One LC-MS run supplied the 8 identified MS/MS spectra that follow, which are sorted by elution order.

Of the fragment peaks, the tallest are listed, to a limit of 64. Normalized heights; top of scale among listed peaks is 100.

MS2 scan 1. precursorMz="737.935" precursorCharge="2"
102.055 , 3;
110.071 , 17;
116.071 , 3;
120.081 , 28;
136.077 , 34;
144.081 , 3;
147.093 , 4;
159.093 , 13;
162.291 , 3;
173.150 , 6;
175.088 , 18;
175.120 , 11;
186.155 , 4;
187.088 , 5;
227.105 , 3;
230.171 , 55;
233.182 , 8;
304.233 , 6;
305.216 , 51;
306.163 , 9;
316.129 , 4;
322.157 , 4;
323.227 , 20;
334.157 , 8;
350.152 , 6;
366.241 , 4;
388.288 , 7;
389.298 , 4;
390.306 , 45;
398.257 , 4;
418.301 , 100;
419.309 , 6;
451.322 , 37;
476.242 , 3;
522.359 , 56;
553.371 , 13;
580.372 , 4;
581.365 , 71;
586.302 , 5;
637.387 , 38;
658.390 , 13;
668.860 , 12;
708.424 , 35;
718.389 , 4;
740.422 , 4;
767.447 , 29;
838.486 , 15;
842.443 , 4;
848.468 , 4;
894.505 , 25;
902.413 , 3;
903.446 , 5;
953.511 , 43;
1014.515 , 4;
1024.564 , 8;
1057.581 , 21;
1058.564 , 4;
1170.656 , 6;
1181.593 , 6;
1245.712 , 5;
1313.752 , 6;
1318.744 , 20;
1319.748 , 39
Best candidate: (tmtpro)-LYWADAK(tmtpro), secure
Backbone bonds with an ion: 6 of 6; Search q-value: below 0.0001; Neutral mass: 1473.855 Da
Explained peaks:
102.055 , 3 <?>;
110.071 , 17 <?>;
116.071 , 3 <?>;
120.081 , 28 <?>;
136.077 , 34 <imm(Y)>;
144.081 , 3 <?>;
147.093 , 4 <?>;
159.093 , 13 <imm(W)>;
162.291 , 3 <?>;
173.150 , 6 <?>;
175.088 , 18 <?>;
175.120 , 11 <?>;
186.155 , 4 <?>;
187.088 , 5 <?>;
227.105 , 3 <?>;
230.171 , 55 <?>;
233.182 , 8 <?>;
304.233 , 6 <?>;
305.216 , 51 <whole tag>;
306.163 , 9 <?>;
316.129 , 4 <?>;
322.157 , 4 <internal YW-CO>;
323.227 , 20 <?>;
334.157 , 8 <?>;
350.152 , 6 <internal YW>;
366.241 , 4 <?>;
388.288 , 7 <?>;
389.298 , 4 <?>;
390.306 , 45 <a(1)>;
398.257 , 4 <?>;
418.301 , 100 <b(1)>;
419.309 , 6 <?>;
451.322 , 37 <y(1)>;
476.242 , 3 <?>;
522.359 , 56 <y(2)>;
553.371 , 13 <a(2)>;
580.372 , 4 <?>;
581.365 , 71 <b(2)>;
586.302 , 5 <?>;
637.387 , 38 <y(3)>;
658.390 , 13 <?>;
668.860 , 12 <?>;
708.424 , 35 <y(4)>;
718.389 , 4 <?>;
740.422 , 4 <?>;
767.447 , 29 <b(3)>;
838.486 , 15 <b(4)>;
842.443 , 4 <?>;
848.468 , 4 <?>;
894.505 , 25 <y(5)>;
902.413 , 3 <?>;
903.446 , 5 <?>;
953.511 , 43 <b(5)>;
1014.515 , 4 <?>;
1024.564 , 8 <?>;
1057.581 , 21 <?>;
1058.564 , 4 <?>;
1170.656 , 6 <?>;
1181.593 , 6 <?>;
1245.712 , 5 <?>;
1313.752 , 6 <?>;
1318.744 , 20 <?>;
1319.748 , 39 <?>

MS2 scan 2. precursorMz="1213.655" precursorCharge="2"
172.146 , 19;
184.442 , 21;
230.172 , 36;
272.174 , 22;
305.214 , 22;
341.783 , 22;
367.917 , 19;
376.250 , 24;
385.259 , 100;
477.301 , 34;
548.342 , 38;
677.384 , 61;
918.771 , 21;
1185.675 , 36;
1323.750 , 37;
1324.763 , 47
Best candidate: (tmtpro)-ATAEFSTQTPSLTLSSDIPR, probable
Backbone bonds with an ion: 5 of 19; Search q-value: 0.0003; From protein: Protein bassoon (Bsn, O88737); Residues: 1505-1524; Organism: Mus musculus; Neutral mass: 2425.295 Da
Explained peaks:
172.146 , 19 <?>;
184.442 , 21 <?>;
230.172 , 36 <?>;
272.174 , 22 <y(2)>;
305.214 , 22 <whole tag>;
341.783 , 22 <?>;
367.917 , 19 <?>;
376.250 , 24 <?>;
385.259 , 100 <y(3)>;
477.301 , 34 <b(2)>;
548.342 , 38 <b(3)>;
677.384 , 61 <b(4)>;
918.771 , 21 <?>;
1185.675 , 36 <?>;
1323.750 , 37 <?>;
1324.763 , 47 <?>

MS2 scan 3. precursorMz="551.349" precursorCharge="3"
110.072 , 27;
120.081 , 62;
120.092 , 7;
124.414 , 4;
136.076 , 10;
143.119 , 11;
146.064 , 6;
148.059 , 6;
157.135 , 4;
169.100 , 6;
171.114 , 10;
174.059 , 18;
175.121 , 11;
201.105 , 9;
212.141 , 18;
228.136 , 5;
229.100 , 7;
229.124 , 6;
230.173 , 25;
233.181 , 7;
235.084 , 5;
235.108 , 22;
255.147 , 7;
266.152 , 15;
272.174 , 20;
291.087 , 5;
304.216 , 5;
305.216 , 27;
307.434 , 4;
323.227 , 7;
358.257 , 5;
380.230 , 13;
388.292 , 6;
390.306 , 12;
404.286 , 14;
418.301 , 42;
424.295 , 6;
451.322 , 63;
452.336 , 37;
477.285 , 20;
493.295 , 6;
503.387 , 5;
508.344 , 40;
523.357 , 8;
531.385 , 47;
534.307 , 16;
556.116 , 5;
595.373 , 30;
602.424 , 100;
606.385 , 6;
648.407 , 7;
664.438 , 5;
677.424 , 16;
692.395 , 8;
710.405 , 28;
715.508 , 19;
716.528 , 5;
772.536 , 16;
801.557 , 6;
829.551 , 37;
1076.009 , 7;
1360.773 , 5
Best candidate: (tmtpro)-IIALGGLDSGK(tmtpro), secure
Backbone bonds with an ion: 10 of 10; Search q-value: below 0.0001; From protein: Protocadherin Fat 3 (Fat3, Q8BNA6); Residues: 3604-3614; Organism: Mus musculus; Neutral mass: 1651.025 Da
Explained peaks:
110.072 , 27 <?>;
120.081 , 62 <?>;
120.092 , 7 <?>;
124.414 , 4 <?>;
136.076 , 10 <?>;
143.119 , 11 <internal LG-CO>;
146.064 , 6 <?>;
148.059 , 6 <?>;
157.135 , 4 <?>;
169.100 , 6 <?>;
171.114 , 10 <internal LG>;
174.059 , 18 <?>;
175.121 , 11 <?>;
201.105 , 9 <?>;
212.141 , 18 <?>;
228.136 , 5 <internal LGG>;
229.100 , 7 <?>;
229.124 , 6 <?>;
230.173 , 25 <?>;
233.181 , 7 <?>;
235.084 , 5 <?>;
235.108 , 22 <?>;
255.147 , 7 <?>;
266.152 , 15 <?>;
272.174 , 20 <?>;
291.087 , 5 <?>;
304.216 , 5 <?>;
305.216 , 27 <whole tag>;
307.434 , 4 <?>;
323.227 , 7 <?>;
358.257 , 5 <?>;
380.230 , 13 <?>;
388.292 , 6 <?>;
390.306 , 12 <a(1)>;
404.286 , 14 <?>;
418.301 , 42 <b(1)>;
424.295 , 6 <?>;
451.322 , 63 <y(1)>;
452.336 , 37 <?>;
477.285 , 20 <?>;
493.295 , 6 <?>;
503.387 , 5 <a(2)>;
508.344 , 40 <y(2)>;
523.357 , 8 <?>;
531.385 , 47 <b(2)>;
534.307 , 16 <?>;
556.116 , 5 <?>;
595.373 , 30 <y(3)>;
602.424 , 100 <b(3)>;
606.385 , 6 <?>;
648.407 , 7 <?>;
664.438 , 5 <?>;
677.424 , 16 <?>;
692.395 , 8 <y(4)-H2O>;
710.405 , 28 <y(4)>;
715.508 , 19 <b(4)>;
716.528 , 5 <?>;
772.536 , 16 <b(5)>;
801.557 , 6 <a(6)>;
829.551 , 37 <b(6)>;
1076.009 , 7 <?>;
1360.773 , 5 <?>

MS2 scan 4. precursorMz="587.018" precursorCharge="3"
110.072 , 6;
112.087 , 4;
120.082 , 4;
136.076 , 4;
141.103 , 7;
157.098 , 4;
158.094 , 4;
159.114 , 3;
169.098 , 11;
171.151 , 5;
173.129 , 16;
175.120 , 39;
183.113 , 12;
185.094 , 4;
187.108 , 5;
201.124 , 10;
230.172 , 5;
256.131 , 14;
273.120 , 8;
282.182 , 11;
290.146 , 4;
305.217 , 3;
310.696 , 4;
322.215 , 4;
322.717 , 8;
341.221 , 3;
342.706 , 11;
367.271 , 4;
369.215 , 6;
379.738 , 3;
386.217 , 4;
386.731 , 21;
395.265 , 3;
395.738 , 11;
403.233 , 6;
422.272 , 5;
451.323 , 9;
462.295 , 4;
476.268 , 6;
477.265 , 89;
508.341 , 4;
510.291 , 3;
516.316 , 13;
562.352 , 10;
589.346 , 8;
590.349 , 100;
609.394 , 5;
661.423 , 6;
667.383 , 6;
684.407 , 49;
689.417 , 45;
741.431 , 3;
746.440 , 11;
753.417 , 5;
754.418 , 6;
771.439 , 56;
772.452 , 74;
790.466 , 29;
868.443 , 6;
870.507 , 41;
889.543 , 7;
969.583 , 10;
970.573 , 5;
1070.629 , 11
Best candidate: (tmtpro)-GDIVTVVSPALLDR, secure
Backbone bonds with an ion: 11 of 13; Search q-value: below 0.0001; Neutral mass: 1758.032 Da
Explained peaks:
110.072 , 6 <?>;
112.087 , 4 <imm(R-NH3)>;
120.082 , 4 <?>;
136.076 , 4 <?>;
141.103 , 7 <internal PA-CO>;
157.098 , 4 <internal SP-CO>;
158.094 , 4 <y(1)-NH3>;
159.114 , 3 <internal VS-CO>;
169.098 , 11 <internal PA>;
171.151 , 5 <?>;
173.129 , 16 <internal VT-CO>;
175.120 , 39 <y(1)>;
183.113 , 12 <internal VT-H2O>;
185.094 , 4 <internal SP>;
187.108 , 5 <internal VS>;
201.124 , 10 <internal VT>;
230.172 , 5 <?>;
256.131 , 14 <internal SPA>;
273.120 , 8 <y(2)-NH3>;
282.182 , 11 <internal PAL>;
290.146 , 4 <y(2)>;
305.217 , 3 <whole tag>;
310.696 , 4 <?>;
322.215 , 4 <?>;
322.717 , 8 <?>;
341.221 , 3 <?>;
342.706 , 11 <y(6)++>;
367.271 , 4 <?>;
369.215 , 6 <internal SPAL>;
379.738 , 3 <?>;
386.217 , 4 <?>;
386.731 , 21 <?>;
395.265 , 3 <internal PALL>;
395.738 , 11 <?>;
403.233 , 6 <y(3)>;
422.272 , 5 <?>;
451.323 , 9 <?>;
462.295 , 4 <?>;
476.268 , 6 <?>;
477.265 , 89 <b(2)>;
508.341 , 4 <?>;
510.291 , 3 <internal PALLD>;
516.316 , 13 <y(4)>;
562.352 , 10 <a(3)>;
589.346 , 8 <?>;
590.349 , 100 <b(3)>;
609.394 , 5 <?>;
661.423 , 6 <a(4)>;
667.383 , 6 <y(6)-NH3>;
684.407 , 49 <y(6)>;
689.417 , 45 <b(4)>;
741.431 , 3 <?>;
746.440 , 11 <?>;
753.417 , 5 <?>;
754.418 , 6 <y(7)-NH3>;
771.439 , 56 <y(7)>;
772.452 , 74 <b(5)-H2O>;
790.466 , 29 <b(5)>;
868.443 , 6 <?>;
870.507 , 41 <y(8)>;
889.543 , 7 <b(6)>;
969.583 , 10 <y(9)>;
970.573 , 5 <?>;
1070.629 , 11 <y(10)>

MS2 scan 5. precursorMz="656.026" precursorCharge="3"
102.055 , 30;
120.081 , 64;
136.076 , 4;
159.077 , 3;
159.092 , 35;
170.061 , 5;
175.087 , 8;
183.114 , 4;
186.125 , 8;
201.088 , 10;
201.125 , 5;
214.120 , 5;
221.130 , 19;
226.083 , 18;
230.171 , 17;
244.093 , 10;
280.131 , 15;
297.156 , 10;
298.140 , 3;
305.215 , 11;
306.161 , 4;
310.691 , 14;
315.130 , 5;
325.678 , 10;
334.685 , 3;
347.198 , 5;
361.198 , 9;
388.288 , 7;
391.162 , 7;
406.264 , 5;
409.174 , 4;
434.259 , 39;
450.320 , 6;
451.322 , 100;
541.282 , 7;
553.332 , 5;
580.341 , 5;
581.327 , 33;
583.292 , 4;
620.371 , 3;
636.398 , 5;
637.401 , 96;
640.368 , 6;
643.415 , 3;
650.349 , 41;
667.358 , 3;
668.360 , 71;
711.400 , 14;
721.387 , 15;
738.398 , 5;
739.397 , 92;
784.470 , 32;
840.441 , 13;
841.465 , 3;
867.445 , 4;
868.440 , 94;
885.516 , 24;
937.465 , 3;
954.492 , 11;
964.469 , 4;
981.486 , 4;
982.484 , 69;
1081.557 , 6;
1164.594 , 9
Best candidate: (tmtpro)-EFSAENVTFWK(tmtpro), secure
Backbone bonds with an ion: 10 of 10; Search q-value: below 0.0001; From protein: Regulator of G-protein signaling 14 (Rgs14, P97492); Residues: 88-98; Organism: Mus musculus; Neutral mass: 1965.056 Da
Explained peaks:
102.055 , 30 <imm(E)>;
120.081 , 64 <imm(F)>;
136.076 , 4 <?>;
159.077 , 3 <internal SA>;
159.092 , 35 <imm(W)>;
170.061 , 5 <?>;
175.087 , 8 <?>;
183.114 , 4 <internal VT-H2O>;
186.125 , 8 <internal NV-CO>;
201.088 , 10 <internal AE>;
201.125 , 5 <internal VT>;
214.120 , 5 <internal NV>;
221.130 , 19 <?>;
226.083 , 18 <internal EN-H2O>;
230.171 , 17 <?>;
244.093 , 10 <internal EN>;
280.131 , 15 <?>;
297.156 , 10 <?>;
298.140 , 3 <?>;
305.215 , 11 <whole tag>;
306.161 , 4 <?>;
310.691 , 14 <y(2)-NH3++>;
315.130 , 5 <internal AEN>;
325.678 , 10 <?>;
334.685 , 3 <?>;
347.198 , 5 <?>;
361.198 , 9 <?>;
388.288 , 7 <?>;
391.162 , 7 <?>;
406.264 , 5 <a(1)>;
409.174 , 4 <?>;
434.259 , 39 <b(1)>;
450.320 , 6 <?>;
451.322 , 100 <y(1)>;
541.282 , 7 <?>;
553.332 , 5 <a(2)>;
580.341 , 5 <?>;
581.327 , 33 <b(2)>;
583.292 , 4 <?>;
620.371 , 3 <y(2)-NH3>;
636.398 , 5 <?>;
637.401 , 96 <y(2)>;
640.368 , 6 <a(3)>;
643.415 , 3 <?>;
650.349 , 41 <p-NH3+++>;
667.358 , 3 <?>;
668.360 , 71 <b(3)>;
711.400 , 14 <a(4)>;
721.387 , 15 <b(4)-H2O>;
738.398 , 5 <?>;
739.397 , 92 <b(4)>;
784.470 , 32 <y(3)>;
840.441 , 13 <a(5)>;
841.465 , 3 <?>;
867.445 , 4 <?>;
868.440 , 94 <b(5)>;
885.516 , 24 <y(4)>;
937.465 , 3 <?>;
954.492 , 11 <a(6)>;
964.469 , 4 <b(6)-H2O>;
981.486 , 4 <?>;
982.484 , 69 <b(6)>;
1081.557 , 6 <b(7)>;
1164.594 , 9 <b(8)-H2O>

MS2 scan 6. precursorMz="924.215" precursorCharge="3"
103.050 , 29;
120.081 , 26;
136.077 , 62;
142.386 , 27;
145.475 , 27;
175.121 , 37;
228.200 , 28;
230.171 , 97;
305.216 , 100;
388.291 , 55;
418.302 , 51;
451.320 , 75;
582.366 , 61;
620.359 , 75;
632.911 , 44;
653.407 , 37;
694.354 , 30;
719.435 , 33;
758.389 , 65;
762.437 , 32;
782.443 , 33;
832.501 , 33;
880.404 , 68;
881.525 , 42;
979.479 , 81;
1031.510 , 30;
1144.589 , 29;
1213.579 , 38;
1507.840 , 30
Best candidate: (tmtpro)-LSDVLK(tmtpro)PLTDAQVEAMK(tmtpro), secure
Backbone bonds with an ion: 10 of 16; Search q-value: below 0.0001; From protein: Symplekin (Sympk, Q80X82); Residues: 546-562; Organism: Mus musculus; Neutral mass: 2769.623 Da
Explained peaks:
103.050 , 29 <?>;
120.081 , 26 <?>;
136.077 , 62 <?>;
142.386 , 27 <?>;
145.475 , 27 <?>;
175.121 , 37 <?>;
228.200 , 28 <?>;
230.171 , 97 <?>;
305.216 , 100 <whole tag>;
388.291 , 55 <?>;
418.302 , 51 <b(1)>;
451.320 , 75 <y(1)>;
582.366 , 61 <y(2)>;
620.359 , 75 <b(3)>;
632.911 , 44 <b(6)++>;
653.407 , 37 <y(3)>;
694.354 , 30 <?>;
719.435 , 33 <b(4)>;
758.389 , 65 <?>;
762.437 , 32 <?>;
782.443 , 33 <y(4)>;
832.501 , 33 <b(5)>;
880.404 , 68 <?>;
881.525 , 42 <y(5)>;
979.479 , 81 <?>;
1031.510 , 30 <?>;
1144.589 , 29 <?>;
1213.579 , 38 <?>;
1507.840 , 30 <?>

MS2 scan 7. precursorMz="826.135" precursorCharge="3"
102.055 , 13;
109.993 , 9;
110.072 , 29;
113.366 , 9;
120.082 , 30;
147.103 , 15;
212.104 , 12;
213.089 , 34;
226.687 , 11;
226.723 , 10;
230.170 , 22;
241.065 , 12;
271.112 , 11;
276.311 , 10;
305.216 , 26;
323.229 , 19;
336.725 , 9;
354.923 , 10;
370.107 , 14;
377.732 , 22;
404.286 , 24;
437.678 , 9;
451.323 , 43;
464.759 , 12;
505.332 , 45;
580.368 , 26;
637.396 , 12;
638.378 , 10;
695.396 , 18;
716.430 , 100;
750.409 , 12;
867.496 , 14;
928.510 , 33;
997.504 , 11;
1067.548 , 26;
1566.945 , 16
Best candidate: (tmtpro)-VTPNPDLLDLVQTADEK(tmtpro), probable
Backbone bonds with an ion: 7 of 16; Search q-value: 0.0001; From protein: Synaptopodin (Synpo, Q8CC35); Residues: 620-636; Organism: Mus musculus; Neutral mass: 2475.383 Da
Explained peaks:
102.055 , 13 <imm(E)>;
109.993 , 9 <?>;
110.072 , 29 <?>;
113.366 , 9 <?>;
120.082 , 30 <?>;
147.103 , 15 <?>;
212.104 , 12 <?>;
213.089 , 34 <?>;
226.687 , 11 <?>;
226.723 , 10 <?>;
230.170 , 22 <?>;
241.065 , 12 <?>;
271.112 , 11 <?>;
276.311 , 10 <?>;
305.216 , 26 <whole tag>;
323.229 , 19 <?>;
336.725 , 9 <?>;
354.923 , 10 <?>;
370.107 , 14 <?>;
377.732 , 22 <?>;
404.286 , 24 <b(1)>;
437.678 , 9 <?>;
451.323 , 43 <y(1)>;
464.759 , 12 <?>;
505.332 , 45 <b(2)>;
580.368 , 26 <y(2)>;
637.396 , 12 <?>;
638.378 , 10 <?>;
695.396 , 18 <y(3)>;
716.430 , 100 <b(4)>;
750.409 , 12 <?>;
867.496 , 14 <?>;
928.510 , 33 <b(6)>;
997.504 , 11 <?>;
1067.548 , 26 <?>;
1566.945 , 16 <?>

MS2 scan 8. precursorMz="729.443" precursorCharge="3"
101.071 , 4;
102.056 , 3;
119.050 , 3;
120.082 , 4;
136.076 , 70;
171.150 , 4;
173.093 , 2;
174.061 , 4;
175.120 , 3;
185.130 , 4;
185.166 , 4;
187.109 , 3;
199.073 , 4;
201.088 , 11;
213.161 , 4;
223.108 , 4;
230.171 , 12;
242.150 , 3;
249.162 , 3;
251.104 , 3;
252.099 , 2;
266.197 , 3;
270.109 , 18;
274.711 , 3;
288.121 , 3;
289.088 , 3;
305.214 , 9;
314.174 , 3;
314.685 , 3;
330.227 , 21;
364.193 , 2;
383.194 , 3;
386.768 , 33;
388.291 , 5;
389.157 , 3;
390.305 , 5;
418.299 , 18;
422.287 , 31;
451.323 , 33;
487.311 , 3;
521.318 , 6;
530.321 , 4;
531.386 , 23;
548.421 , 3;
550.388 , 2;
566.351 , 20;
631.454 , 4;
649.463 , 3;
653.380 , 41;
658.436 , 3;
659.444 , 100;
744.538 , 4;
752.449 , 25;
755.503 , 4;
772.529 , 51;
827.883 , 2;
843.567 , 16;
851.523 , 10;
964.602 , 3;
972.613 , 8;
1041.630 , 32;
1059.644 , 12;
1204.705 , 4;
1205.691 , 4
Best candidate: (tmtpro)-ILQIAESYLVVSDK(tmtpro), probable
Backbone bonds with an ion: 13 of 13; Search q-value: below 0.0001; From protein: Tubulin-specific chaperone D (Tbcd, Q8BYA0); Residues: 189-202; Organism: Mus musculus; Neutral mass: 2185.307 Da
Explained peaks:
101.071 , 4 <imm(Q)>;
102.056 , 3 <imm(E)>;
119.050 , 3 <?>;
120.082 , 4 <?>;
136.076 , 70 <imm(Y)>;
171.150 , 4 <?>;
173.093 , 2 <internal AE-CO>;
174.061 , 4 <?>;
175.120 , 3 <?>;
185.130 , 4 <internal IA>;
185.166 , 4 <internal LV-CO>;
187.109 , 3 <internal VS>;
199.073 , 4 <?>;
201.088 , 11 <internal AE>;
213.161 , 4 <internal LV>;
223.108 , 4 <internal SY-CO>;
230.171 , 12 <?>;
242.150 , 3 <internal LQ>;
249.162 , 3 <?>;
251.104 , 3 <internal SY>;
252.099 , 2 <?>;
266.197 , 3 <?>;
270.109 , 18 <internal AES-H2O>;
274.711 , 3 <?>;
288.121 , 3 <internal AES>;
289.088 , 3 <?>;
305.214 , 9 <whole tag>;
314.174 , 3 <internal IAE>;
314.685 , 3 <?>;
330.227 , 21 <?>;
364.193 , 2 <?>;
383.194 , 3 <?>;
386.768 , 33 <?>;
388.291 , 5 <?>;
389.157 , 3 <?>;
390.305 , 5 <a(1)>;
418.299 , 18 <b(1)>;
422.287 , 31 <?>;
451.323 , 33 <y(1)>;
487.311 , 3 <?>;
521.318 , 6 <?>;
530.321 , 4 <?>;
531.386 , 23 <b(2)>;
548.421 , 3 <?>;
550.388 , 2 <?>;
566.351 , 20 <y(2)>;
631.454 , 4 <a(3)>;
649.463 , 3 <?>;
653.380 , 41 <y(3)>;
658.436 , 3 <?>;
659.444 , 100 <b(3)>;
744.538 , 4 <a(4)>;
752.449 , 25 <y(4)>;
755.503 , 4 <b(4)-NH3>;
772.529 , 51 <b(4)>;
827.883 , 2 <?>;
843.567 , 16 <b(5)>;
851.523 , 10 <y(5)>;
964.602 , 3 <y(6)>;
972.613 , 8 <b(6)>;
1041.630 , 32 <b(7)-H2O>;
1059.644 , 12 <b(7)>;
1204.705 , 4 <b(8)-H2O>;
1205.691 , 4 <b(8)-NH3>

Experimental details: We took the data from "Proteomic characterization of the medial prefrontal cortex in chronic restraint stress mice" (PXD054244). The biological source of the sample is Mus musculus. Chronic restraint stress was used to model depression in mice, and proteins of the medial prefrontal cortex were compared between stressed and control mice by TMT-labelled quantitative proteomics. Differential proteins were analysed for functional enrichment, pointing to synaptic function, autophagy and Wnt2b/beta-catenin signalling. Experimental condition: material: medial prefrontal cortex. Proteins were subjected to digestion with trypsin. Instrument for these spectra: Orbitrap Fusion Lumos.